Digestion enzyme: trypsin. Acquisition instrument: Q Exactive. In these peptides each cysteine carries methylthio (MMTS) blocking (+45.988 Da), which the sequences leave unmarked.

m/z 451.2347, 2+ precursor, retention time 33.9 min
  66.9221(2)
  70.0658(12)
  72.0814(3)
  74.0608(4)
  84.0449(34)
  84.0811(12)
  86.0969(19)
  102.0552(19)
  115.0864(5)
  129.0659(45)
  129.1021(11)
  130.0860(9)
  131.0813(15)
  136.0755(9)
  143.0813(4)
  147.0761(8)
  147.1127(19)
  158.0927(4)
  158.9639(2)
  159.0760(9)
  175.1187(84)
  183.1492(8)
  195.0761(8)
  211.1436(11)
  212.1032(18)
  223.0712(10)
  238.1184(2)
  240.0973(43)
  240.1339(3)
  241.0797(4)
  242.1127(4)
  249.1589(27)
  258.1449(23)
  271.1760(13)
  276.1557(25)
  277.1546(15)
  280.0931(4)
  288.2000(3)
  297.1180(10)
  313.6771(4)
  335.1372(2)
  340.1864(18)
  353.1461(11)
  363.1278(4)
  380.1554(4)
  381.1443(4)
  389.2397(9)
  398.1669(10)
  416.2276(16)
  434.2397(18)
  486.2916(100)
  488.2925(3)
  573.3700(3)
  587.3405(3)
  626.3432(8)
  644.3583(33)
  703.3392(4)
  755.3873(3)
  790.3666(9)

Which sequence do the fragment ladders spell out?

The precursor sits at m/z 451.2347 with charge 2+, so the neutral mass is 900.455 Da.

Start at 19.018 (water plus a proton) and follow the y series from the C-terminus:
y1 147.1127: +128.0949 = K
y2 276.1557: +129.0430 = E
y3 389.2397: +113.0840 = L/I
y4 486.2916: +97.0519 = P
y5 587.3405: +101.0489 = T
y6 644.3583: +57.0178 = G
Remaining mass between the last y ion and MH+: 257.10 = a gap (could be A + W, or E + Q, in either order)

These steps get as far as [257.10]GTPLEK, leaving the gaps open. Mass does not tell L from I, so L stands for either.

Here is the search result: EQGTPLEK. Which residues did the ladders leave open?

EQ weighs 257.101, for the gap of 257.10.
Peptide mass: 900.455 Da (calculated).

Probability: 0.99
Peak identities: 147.1127: y1 | 276.1557: y2 | 389.2397: y3 | 486.2916: y4 | 587.3405: y5 | 644.3583: y6 | 129.1021: y1-H2O | 130.0860: y1-NH3 | 258.1449: y2-H2O | 313.6771: y6-H2O^2 | 755.3873: y7-NH3 | 240.0973: b2-H2O | 241.0797: b2-NH3 | 297.1180: b3-H2O | 398.1669: b4-H2O | 102.0552: a1 | 131.0813: internal GT-CO | 159.0760: internal GT | 183.1492: internal PL-CO | 211.1436: internal PL | 340.1864: internal PLE | 70.0658: imm(P) | 74.0608: imm(T) | 84.0449: imm(E-H2O) | 84.0811: imm(K-NH3) | 86.0969: imm(L/I)